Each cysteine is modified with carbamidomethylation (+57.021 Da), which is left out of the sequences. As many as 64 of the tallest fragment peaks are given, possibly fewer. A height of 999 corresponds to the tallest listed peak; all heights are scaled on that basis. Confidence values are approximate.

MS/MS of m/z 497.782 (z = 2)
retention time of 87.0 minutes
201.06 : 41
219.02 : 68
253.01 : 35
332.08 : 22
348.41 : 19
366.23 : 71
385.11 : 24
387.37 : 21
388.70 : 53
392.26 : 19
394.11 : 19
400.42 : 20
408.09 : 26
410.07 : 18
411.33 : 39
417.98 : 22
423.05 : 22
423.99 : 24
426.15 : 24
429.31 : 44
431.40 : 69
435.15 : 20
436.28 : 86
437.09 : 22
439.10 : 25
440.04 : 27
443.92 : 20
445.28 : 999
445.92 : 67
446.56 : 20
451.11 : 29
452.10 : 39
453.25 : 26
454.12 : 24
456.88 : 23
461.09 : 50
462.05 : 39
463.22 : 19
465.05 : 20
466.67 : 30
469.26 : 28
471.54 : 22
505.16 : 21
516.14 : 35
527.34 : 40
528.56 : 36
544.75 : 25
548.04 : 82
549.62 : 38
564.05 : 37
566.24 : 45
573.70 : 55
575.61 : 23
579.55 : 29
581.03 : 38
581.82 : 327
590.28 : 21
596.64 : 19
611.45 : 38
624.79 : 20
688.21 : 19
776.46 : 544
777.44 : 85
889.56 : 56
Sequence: DHILSPILS [99%]
Calculated mass: 993.5495 Da
Share of listed intensity explained: 51%
Backbone bonds with an ion: 4 of 8
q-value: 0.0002
Protein match: Uncharacterized protein C3H1.02c (SPAC3H1.02c, Q10068)
Observed mass: 993.549 Da
Order not shown by the fragments: D1-I3, L4-S5, P6-I7
Peak assignments: 445.28 [b8^2] | 776.46 [b7] | 436.28 [b8-18^2] | 777.44 [b7 M+1] | 366.23 [b3] | 889.56 [b8] | 566.24 [b5] | 429.31 [y4] | 411.33 [y4-18] | 611.45 [y6-18]

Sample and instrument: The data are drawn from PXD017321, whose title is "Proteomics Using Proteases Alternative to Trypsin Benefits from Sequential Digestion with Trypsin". Organism(s): Schizosaccharomyces pombe OY26. Experimental condition: strain: oy26; material: whole cell lysate; extract: in-gel digest with AspN. For digestion, Asp-N was used. Measured on LTQ Orbitrap Elite (CID). Low-resolution MS/MS; allow 0.5 m/z on fragment masses.